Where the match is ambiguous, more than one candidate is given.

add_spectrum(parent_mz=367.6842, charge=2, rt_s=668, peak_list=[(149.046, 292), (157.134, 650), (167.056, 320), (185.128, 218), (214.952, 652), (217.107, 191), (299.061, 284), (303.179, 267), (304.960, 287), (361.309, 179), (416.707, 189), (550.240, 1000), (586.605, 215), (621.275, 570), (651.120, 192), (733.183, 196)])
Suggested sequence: LASC[+57.0215]GAR [confident]
Explained intensity: 47%
Cleavages seen: 3 of 6
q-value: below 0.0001
From protein: Ribose-phosphate pyrophosphokinase (prs, P9WKE3)
Annotated peaks:
550.240  y(5)
157.134  a(2)
621.275  y(6)
303.179  y(3)
185.128  b(2)

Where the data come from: Organism: Mycobacterium tuberculosis. Cells grown statically in Middlebrook 7H9 with OADC, bead-beating lysis, SDS/DTT, 1D SDS-PAGE, in-gel trypsin digestion (fractionated or total load), C18 cleanup; nano-LC C18 with Q Exactive HF, data-dependent top-25 HCD. Sample conditions: material: cells; medium: Middlebrook 7H9 with OADC; extract: whole-cell lysate, in-gel trypsin digest. Protease used: trypsin.